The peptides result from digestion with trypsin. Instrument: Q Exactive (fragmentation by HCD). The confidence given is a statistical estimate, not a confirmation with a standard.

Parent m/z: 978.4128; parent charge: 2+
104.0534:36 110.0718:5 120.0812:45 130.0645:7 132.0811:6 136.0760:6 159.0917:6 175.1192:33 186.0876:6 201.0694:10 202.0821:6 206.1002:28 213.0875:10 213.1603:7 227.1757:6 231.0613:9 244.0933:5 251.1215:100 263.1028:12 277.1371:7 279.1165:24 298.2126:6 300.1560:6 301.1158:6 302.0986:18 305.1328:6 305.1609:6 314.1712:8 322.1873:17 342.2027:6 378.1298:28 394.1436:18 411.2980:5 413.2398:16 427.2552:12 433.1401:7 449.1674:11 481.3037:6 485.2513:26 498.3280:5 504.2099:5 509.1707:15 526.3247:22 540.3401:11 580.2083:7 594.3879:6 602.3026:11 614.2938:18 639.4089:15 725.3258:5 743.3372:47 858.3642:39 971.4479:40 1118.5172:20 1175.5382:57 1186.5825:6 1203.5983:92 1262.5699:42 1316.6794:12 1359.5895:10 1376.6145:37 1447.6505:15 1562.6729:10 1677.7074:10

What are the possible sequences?
#1 MFDDANSGFLDEEYFR, 99%

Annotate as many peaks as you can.
175.12 [y1], 322.19 [y2], 485.25 [y3], 614.29 [y4], 743.34 [y5], 858.36 [y6], 971.45 [y7], 1118.52 [y8], 1175.54 [y9], 1262.57 [y10], 1376.61 [y11], 1447.65 [y12], 1562.67 [y13], 1677.71 [y14], 279.12 [b2], 394.14 [b3], 509.17 [b4], 580.21 [b5], 305.16 [y2-NH3], 725.33 [y5-H2O], 1359.59 [y11-NH3], 251.12 [a2], 186.09 [internal-AN], 202.08 [internal-NS], 231.06 [internal-DD], 263.10 [internal-FD], 301.12 [internal-DAN], 302.10 [internal-DDA], 378.13 [internal-FDD], 449.17 [internal-FDDA], 104.05 [imm. M], 120.08 [imm. F], 136.08 [imm. Y]